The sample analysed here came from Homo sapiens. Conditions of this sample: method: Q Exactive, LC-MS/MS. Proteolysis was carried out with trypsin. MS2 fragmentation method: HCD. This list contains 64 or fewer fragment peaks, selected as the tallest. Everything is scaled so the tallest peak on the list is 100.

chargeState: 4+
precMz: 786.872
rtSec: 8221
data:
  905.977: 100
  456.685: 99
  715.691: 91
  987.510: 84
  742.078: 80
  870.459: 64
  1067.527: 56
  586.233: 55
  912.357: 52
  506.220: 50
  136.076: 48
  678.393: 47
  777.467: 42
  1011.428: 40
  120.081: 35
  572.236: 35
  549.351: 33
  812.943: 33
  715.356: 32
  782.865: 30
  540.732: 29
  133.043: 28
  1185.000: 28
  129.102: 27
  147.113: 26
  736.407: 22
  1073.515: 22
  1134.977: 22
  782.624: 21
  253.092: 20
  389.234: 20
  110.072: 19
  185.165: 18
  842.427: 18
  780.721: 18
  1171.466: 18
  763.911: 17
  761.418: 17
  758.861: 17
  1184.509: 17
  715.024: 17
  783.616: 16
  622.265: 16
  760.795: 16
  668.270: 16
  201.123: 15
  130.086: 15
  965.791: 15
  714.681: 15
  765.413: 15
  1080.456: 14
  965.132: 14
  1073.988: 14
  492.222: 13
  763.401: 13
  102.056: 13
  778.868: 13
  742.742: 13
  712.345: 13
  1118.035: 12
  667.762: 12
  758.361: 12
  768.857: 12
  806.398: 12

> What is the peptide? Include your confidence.
DHMREAGDVC(cam)YADVYRDGTGVVEFVRK [0.99]

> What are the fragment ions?
* 905.98 = y16++
* 456.69 = b8++
* 987.51 = y17++
* 870.46 = y15++
* 1067.53 = y18++
* 586.23 = b10++
* 912.36 = b8
* 506.22 = b9++
* 136.08 = Imm-Y
* 678.39 = y5
* 777.47 = y6
* 1011.43 = b9
* 120.08 = Imm-F
* 549.35 = y4
* 812.94 = y14++
* 133.04 = Imm-C(cam)
* 1185.00 = b21++ iso1
* 129.10 = y1-H2O
* 147.11 = y1
* 1134.98 = b20++
* 782.62 = precursor-NH3++++
* 253.09 = b2
* 389.23 = y6++
* 110.07 = Imm-H
* 1171.47 = b10
* 1184.51 = b21++
* 760.80 = b13++
* 668.27 = b11++ iso1
* 130.09 = y1-NH3
* 492.22 = int(YRDG)
* 763.40 = y13++
* 102.06 = Imm-E
* 667.76 = b11++

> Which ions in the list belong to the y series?
y1, y4, y5, y6, y13, y14, y15, y16, y17 and y18.

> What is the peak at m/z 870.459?
Peak at m/z 870.459, assigned y15++: the last 15 residues (DVYRDGTGVVEFVRK), charge 2+.

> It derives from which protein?
Serine/arginine-rich splicing factor 1 (SRSF1, Q07955), residues 139 to 165.

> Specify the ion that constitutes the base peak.
m/z 905.977 is labelled y16++, which refers to the last 16 residues (ADVYRDGTGVVEFVRK), charge 2+.